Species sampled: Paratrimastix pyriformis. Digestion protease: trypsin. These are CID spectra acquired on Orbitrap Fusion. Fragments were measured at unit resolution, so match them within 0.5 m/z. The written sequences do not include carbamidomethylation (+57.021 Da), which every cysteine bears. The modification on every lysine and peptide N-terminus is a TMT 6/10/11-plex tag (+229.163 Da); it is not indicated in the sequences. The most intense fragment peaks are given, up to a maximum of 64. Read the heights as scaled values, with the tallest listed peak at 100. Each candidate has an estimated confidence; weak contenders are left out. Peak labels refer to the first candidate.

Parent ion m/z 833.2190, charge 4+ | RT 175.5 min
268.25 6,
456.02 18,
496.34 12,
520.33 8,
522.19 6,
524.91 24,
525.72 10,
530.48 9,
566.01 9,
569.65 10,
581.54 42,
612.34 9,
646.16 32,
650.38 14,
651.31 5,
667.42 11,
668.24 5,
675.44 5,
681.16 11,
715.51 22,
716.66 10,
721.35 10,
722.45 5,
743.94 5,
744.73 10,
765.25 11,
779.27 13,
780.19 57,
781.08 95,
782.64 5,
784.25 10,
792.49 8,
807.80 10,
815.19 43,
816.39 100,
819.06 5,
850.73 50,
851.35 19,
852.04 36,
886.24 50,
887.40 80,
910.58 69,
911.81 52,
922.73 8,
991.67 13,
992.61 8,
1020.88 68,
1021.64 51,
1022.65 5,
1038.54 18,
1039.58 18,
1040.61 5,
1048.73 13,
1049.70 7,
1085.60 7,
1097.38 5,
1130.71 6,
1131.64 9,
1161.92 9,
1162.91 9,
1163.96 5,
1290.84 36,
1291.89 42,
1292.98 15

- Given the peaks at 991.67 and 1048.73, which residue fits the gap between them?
  The gap is 57.06, which matches glycine (G), residue mass 57.02.

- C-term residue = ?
  That is arginine (R).

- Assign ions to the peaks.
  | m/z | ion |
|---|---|
| 612.34 | y6 |
| 910.58 | y9 |
| 456.02 | y9++ |
| 1038.54 | y11 |
| 569.65 | y12++ |
| 667.42 | y14++ |
| 816.39 | y17++ |
| 851.35 | y18++ |
| 887.40 | y19++ |
| 922.73 | y20++ |
| 1020.88 | y22++ |
| 715.51 | b4 |
| 991.67 | b6 |
| 1048.73 | b7 |
| 524.91 | b7++ |
| 581.54 | b8++ |
| 1290.84 | b9 |
| 646.16 | b9++ |
| 815.19 | b13++ |
| 886.24 | b15++ |
| 1097.38 | b19++ |
| 1161.92 | b8 or y25-NH3++ |
| 716.66 | b4 isotope |
| 992.61 | b6 isotope |
| 1049.70 | b7 isotope |

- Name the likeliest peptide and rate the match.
  #1 CLLVLYGLEPVAAAAPEPVVGAPSNPLLGGR: 99%

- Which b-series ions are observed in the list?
  b4, b6, b7, b8, b9, b13, b15 and b19.

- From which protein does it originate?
  HECT E3 ubiquitin ligase (PAPYR_11101, A0ABQ8U8Q8), residues 451 to 481 (not unique: other genes encoding it, 1).

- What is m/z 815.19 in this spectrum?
  At m/z 815.19 the ion is b13++, which denotes the first 13 residues (CLLVLYGLEPVAA), charge 2+.